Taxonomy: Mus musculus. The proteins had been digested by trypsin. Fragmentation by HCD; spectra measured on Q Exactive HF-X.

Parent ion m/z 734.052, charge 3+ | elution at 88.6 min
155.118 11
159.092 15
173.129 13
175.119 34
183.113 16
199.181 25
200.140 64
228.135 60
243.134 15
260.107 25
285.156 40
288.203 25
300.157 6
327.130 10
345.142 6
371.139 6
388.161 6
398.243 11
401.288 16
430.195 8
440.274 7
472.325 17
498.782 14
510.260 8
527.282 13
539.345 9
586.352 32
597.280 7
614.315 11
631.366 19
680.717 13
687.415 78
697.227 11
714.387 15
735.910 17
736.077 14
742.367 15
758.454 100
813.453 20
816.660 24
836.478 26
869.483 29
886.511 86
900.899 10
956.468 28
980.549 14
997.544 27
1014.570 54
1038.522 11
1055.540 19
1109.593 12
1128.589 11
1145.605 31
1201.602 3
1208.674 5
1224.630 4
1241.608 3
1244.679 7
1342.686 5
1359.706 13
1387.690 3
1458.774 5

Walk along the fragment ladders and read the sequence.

The precursor has m/z 734.052 and charge 3+, which gives a neutral mass of 2199.134 Da.

Series: y; read from: C-terminus; start: water plus a proton (19.018):
y1 175.119: +156.101 = R
y2 288.203: +113.084 = L/I
y3 401.288: +113.085 = L/I
y4 472.325: +71.037 = A
y6 687.415: +215.090 = perhaps N + T, or Q + S (order unknown)
y7 758.454: +71.039 = A
y8 886.511: +128.057 = Q
y9 1014.570: +128.059 = Q
y10 1145.605: +131.035 = M
y11 1244.679: +99.074 = V
y12 1359.706: +115.027 = D
y13 1458.774: +99.068 = V
Gap between the last y ion and the whole peptide (MH+): 741.37 = a gap that this step does not resolve

b series, N-terminal residue first, counted from a proton (1.007):
b2 228.135: +227.128 = perhaps A + R, or L/I + N, or Q + V (order unknown)
b3 285.156: +57.021 = G
b4 398.243: +113.087 = L/I
b5 527.282: +129.039 = E
b6 614.315: +87.033 = S
b7 742.367: +128.052 = Q
b9 956.468: +214.101 = perhaps D + V (order unknown)
b10 1055.540: +99.072 = V

These singly charged ions give only part of the sequence: [227.128]GLESQVDVMQQA[215.090]ALLR. Any L could be I.

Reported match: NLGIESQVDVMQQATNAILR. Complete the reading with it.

Gap 227.128 -> NL (227.127)
Gap 215.090 -> TN (215.091)
Its calculated mass is 2199.132 Da, and the precursor gives 2199.134.

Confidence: confident, 99%
Marked peaks:
* 175.119 = y1
* 288.203 = y2
* 401.288 = y3
* 472.325 = y4
* 687.415 = y6
* 758.454 = y7
* 886.511 = y8
* 1014.570 = y9
* 1145.605 = y10
* 1244.679 = y11
* 1359.706 = y12
* 1458.774 = y13
* 228.135 = b2
* 285.156 = b3
* 398.243 = b4
* 527.282 = b5
* 614.315 = b6
* 742.367 = b7
* 956.468 = b9
* 1055.540 = b10
* 869.483 = y8-NH3
* 997.544 = y9-NH3
* 498.782 = y9-H2O^2
* 1128.589 = y10-NH3
* 1342.686 = y12-NH3
* 510.260 = b5-NH3
* 200.140 = a2
* 243.134 = IE internal
* 260.107 = MQ internal
* 300.157 = GIE internal
* 327.130 = ESQ-H2O internal
* 345.142 = ESQ internal
* 430.195 = SQVD internal